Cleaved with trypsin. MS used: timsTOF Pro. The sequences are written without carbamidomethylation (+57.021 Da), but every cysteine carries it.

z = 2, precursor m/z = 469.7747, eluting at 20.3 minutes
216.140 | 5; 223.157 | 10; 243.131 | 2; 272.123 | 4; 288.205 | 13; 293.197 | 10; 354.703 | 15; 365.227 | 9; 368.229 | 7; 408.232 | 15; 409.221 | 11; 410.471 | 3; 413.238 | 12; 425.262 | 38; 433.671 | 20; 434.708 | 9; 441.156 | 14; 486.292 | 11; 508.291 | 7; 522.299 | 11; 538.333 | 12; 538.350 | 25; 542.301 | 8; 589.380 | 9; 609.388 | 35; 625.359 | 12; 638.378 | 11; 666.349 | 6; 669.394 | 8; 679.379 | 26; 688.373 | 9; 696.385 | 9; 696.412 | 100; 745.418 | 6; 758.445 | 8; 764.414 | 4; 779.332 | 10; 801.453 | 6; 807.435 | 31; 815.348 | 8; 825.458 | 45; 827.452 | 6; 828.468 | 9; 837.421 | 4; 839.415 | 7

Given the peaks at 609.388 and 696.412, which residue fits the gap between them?
Between the peaks lies a gap of 87.024, matching serine (S), for which the residue mass is 87.032.

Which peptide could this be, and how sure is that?
LESAIHLR (0.99)

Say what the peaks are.
243.13  b2
288.21  y2
408.23  y3-NH3
409.22  internal SAIH
413.24  y7²⁺
425.26  y3
538.35  y4
609.39  y5
679.38  y6-NH3
696.41  y6
807.44  y7-H2O
825.46  y7

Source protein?
HD domain protein (BruAb1_0683, Q57E76), residues 118 to 125.

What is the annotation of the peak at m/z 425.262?
It is y3 at m/z 425.262: the last 3 residues (HLR), charge 1+.